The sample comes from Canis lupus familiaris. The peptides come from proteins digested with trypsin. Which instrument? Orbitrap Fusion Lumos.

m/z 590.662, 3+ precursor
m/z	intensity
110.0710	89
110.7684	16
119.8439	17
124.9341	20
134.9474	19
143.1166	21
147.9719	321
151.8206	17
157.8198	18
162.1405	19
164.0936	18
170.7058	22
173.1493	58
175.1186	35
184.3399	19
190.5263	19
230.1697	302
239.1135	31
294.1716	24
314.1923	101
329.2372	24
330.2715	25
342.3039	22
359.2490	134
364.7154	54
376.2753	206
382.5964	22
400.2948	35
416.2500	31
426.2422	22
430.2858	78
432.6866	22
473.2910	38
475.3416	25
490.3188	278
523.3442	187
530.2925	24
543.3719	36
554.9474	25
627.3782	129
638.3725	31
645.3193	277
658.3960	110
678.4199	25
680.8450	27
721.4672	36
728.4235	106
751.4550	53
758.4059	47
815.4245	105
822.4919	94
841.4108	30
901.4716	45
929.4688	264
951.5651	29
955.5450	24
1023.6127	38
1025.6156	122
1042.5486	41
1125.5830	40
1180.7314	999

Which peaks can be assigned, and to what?
* 376.2753 = y1 +K[+229.1629]
* 490.3188 = y2 +N
* 627.3782 = y3 +H
* 314.1923 = y3^2+
* 728.4235 = y4 +T
* 364.7154 = y4^2+
* 955.5450 = y6 +NI
* 416.2500 = b1 +[+229.1629]-W
* 530.2925 = b2 +N
* 645.3193 = b3 +D
* 758.4059 = b4 +I
* 815.4245 = b5 +G
* 929.4688 = b6 +N
* 1042.5486 = b7 +I
* 359.2490 = y1-NH3
* 473.2910 = y2-NH3
* 1125.5830 = b8-H2O
* 901.4716 = a6
* 110.0710 = immonium H
* 230.1697 = intact tag

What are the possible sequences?
1. [+229.1629]-WNDIGNITHNK[+229.1629] [99%]